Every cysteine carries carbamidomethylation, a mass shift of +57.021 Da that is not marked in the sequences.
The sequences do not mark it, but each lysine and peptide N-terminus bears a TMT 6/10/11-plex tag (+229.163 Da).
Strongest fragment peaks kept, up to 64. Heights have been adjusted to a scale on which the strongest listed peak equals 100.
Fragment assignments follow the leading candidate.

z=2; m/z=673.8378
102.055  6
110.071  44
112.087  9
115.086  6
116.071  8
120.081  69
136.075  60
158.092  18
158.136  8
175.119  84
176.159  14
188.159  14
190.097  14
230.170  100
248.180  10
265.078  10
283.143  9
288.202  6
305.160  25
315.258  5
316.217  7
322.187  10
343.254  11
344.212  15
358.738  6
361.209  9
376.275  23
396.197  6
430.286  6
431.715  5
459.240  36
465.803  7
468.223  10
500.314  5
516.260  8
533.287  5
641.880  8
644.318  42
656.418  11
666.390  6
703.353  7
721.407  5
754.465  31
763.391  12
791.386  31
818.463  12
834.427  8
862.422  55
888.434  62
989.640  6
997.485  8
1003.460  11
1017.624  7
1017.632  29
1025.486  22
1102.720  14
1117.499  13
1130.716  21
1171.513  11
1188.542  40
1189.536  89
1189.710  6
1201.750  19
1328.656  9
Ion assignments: 175.119 (y1), 322.187 (y2), 703.353 (y5), 888.434 (y7), 1003.460 (y8), 344.212 (b1), 459.240 (b2), 516.260 (b3), 644.318 (b4), 791.386 (b5), 862.422 (b6), 1025.486 (b7), 158.092 (y1-NH3), 305.160 (y2-NH3), 468.223 (y3-NH3), 316.217 (a1), 763.391 (a5), 834.427 (a6), 997.485 (a7), 112.087 (immonium R-NH3), 120.081 (immonium F), 136.075 (immonium Y), 230.170 (tag ion)
Peptide call: NDGQFAYFR
Estimated confidence: almost certain
Modified residues: only the fixed ones
Chemical formula: C59[13C]4H88N15[15N]O17
Share of listed intensity explained: 55%
Backbone bonds with an ion: 8 of 8
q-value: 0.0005
Protein's organism: Nematostella vectensis
Order taken from the database: none

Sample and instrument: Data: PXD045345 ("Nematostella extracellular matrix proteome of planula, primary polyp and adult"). Derived from Nematostella vectensis. Recorded for this sample: material: decellularized mesoglea (extracellular matrix). Proteolysis was carried out with trypsin. Instrument for these spectra: Q Exactive.